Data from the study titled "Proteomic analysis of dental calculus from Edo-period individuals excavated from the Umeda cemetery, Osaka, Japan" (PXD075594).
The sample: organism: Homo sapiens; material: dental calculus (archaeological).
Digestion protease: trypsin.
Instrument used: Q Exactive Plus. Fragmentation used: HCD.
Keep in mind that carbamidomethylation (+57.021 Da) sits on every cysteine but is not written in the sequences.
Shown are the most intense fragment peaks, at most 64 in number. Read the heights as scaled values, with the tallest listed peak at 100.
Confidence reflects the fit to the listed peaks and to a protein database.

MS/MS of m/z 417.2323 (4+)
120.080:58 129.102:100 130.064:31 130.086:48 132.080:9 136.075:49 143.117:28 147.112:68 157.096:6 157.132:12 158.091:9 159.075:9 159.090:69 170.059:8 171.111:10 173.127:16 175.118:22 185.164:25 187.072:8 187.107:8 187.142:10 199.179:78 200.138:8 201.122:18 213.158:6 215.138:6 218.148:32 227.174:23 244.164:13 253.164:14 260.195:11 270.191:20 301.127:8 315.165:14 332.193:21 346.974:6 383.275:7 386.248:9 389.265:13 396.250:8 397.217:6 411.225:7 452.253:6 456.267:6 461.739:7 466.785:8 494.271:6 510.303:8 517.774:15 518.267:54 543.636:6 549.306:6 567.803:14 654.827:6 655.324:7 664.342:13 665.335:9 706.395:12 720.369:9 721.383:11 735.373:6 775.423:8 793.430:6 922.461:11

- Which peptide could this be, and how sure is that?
  1. LILLRHGESEWNAK: 99%

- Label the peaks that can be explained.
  [(129.10, "y1-H2O+"), (130.09, "y1-NH3+"), (147.11, "y1+"), (159.09, "immonium W"), (199.18, "a2+"), (200.14, "y2-H2O+"), (201.12, "y2-NH3+"), (218.15, "y2+"), (227.17, "b2+"), (315.17, "y3-NH3+"), (332.19, "y3+"), (383.28, "int LLR"), (466.79, "b8++"), (510.30, "b9++"), (518.27, "y4+"), (654.83, "y11-H2O++"), (655.32, "y11-H2O++ 13C"), (720.37, "y12++")]

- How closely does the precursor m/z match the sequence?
  The expected m/z is 417.2322, making the error +0.2 ppm.

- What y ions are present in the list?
  y1, y2, y3, y4 and y12.

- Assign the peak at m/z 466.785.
  The ion b8++ accounts for m/z 466.785: the first 8 residues (LILLRHGE), charge 2+.